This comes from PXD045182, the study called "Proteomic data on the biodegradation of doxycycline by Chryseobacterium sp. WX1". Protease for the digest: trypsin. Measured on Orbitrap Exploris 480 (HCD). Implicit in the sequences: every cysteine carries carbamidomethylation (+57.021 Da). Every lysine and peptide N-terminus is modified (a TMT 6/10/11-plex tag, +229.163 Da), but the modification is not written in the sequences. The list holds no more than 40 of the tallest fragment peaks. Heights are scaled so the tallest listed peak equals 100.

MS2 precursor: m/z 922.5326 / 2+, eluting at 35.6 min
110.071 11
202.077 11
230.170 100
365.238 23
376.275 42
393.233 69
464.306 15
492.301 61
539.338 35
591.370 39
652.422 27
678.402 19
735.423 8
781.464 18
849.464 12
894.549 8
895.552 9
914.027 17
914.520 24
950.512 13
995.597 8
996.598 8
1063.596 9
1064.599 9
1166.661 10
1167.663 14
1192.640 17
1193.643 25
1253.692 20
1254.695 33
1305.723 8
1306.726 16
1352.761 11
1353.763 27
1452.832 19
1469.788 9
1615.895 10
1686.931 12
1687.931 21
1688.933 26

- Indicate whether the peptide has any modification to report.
  No, there is none to report.

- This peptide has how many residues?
  12 residues long.

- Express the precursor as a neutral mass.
  It comes to 1843.051 Da, via (m/z − 1.00728) × 2.

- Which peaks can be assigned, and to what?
  230.170 cleaved tag, 365.238 a(1)+, 376.275 y(1)+, 393.233 b(1)+, 464.306 a(2)+, 492.301 b(2)+, 539.338 y(2)+, 591.370 b(3)+, 652.422 y(3)+, 678.402 b(4)+, 735.423 b(5)+, 781.464 y(4)+, 849.464 b(6)+, 894.549 y(5)+, 895.552 y(5)+ 13C, 950.512 b(7)+, 995.597 y(6)+, 996.598 y(6)+ 13C, 1063.596 b(8)+, 1064.599 b(8)+ 13C, 1166.661 y(8)+, 1167.663 y(8)+ 13C, 1192.640 b(9)+, 1193.643 b(9)+ 13C, 1253.692 y(9)+, 1305.723 b(10)+, 1352.761 y(10)+

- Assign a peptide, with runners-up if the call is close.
  YVVSGNTLELYK 99%

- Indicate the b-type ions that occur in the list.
  b1, b2, b3, b4, b5, b6, b7, b8, b9 and b10.

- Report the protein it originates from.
  META domain-containing protein (EU348_10335, A0A411DMH5, Chryseobacterium indologenes), residues 113 to 124; the same sequence is also encoded elsewhere (other genes: 1).

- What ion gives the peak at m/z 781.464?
  The signal at m/z 781.464 corresponds to y(4)+, namely the last 4 residues (ELYK), charge 1+.

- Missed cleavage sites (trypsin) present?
  No missed cleavages.